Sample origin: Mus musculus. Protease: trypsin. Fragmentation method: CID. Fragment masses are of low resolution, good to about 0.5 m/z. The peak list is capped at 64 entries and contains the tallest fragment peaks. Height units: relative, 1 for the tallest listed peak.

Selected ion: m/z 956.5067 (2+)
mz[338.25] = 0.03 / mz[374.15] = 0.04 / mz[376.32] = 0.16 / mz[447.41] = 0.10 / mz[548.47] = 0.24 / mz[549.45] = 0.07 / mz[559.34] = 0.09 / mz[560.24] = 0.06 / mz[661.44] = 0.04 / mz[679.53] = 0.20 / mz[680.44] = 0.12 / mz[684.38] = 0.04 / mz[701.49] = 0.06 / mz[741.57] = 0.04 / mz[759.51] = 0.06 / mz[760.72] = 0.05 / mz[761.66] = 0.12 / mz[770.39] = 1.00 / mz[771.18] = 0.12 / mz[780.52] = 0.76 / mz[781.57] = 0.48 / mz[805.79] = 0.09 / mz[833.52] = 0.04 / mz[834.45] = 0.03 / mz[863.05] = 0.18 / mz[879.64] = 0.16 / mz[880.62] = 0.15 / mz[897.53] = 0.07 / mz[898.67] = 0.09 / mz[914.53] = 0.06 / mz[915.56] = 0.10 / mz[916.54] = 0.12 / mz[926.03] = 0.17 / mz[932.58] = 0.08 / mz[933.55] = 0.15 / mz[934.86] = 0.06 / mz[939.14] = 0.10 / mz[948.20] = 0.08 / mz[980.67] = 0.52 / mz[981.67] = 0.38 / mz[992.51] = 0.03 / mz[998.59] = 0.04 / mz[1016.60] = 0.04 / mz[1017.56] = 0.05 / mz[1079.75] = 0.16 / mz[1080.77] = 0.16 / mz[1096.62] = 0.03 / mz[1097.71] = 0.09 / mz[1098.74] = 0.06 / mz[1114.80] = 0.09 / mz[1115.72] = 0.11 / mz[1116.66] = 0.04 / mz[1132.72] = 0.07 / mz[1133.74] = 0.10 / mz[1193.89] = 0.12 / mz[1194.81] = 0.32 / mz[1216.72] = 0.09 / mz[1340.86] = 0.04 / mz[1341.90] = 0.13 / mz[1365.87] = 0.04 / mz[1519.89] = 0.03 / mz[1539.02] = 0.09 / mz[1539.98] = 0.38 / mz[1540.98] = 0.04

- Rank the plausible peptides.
  STGGAPTFNVTVTMTAK(tmt), probability 99%

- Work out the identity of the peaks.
  b5 = 374.15, y1 = 376.32, y2 = 447.41, y3 = 548.47, y3 13C = 549.45, y4-H2O = 661.44, y4 = 679.53, b8-H2O = 701.49, y12++ = 770.39, y5 = 780.52, y5 13C = 781.57, y13++ = 805.79, b9 = 833.52, y6 = 879.64, b10-H2O = 914.53, b10-NH3 = 915.56, b10 = 932.58, y7 = 980.67, y7 13C = 981.67, b11-NH3 = 1016.60, y8 = 1079.75, b12-NH3 = 1115.72, b12-NH3 13C = 1116.66, b12 = 1132.72, y9 = 1193.89, b13-NH3 = 1216.72, y10 = 1340.86, b16-NH3 = 1519.89, y12 = 1539.02

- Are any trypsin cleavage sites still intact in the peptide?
  Missed cleavages: none.

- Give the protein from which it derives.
  Profilin-1 (Pfn1, P62962), residues 92 to 108.

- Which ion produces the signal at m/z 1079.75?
  For m/z 1079.75, the assignment is y8: the last 8 residues (VTVTMTAK), charge 1+.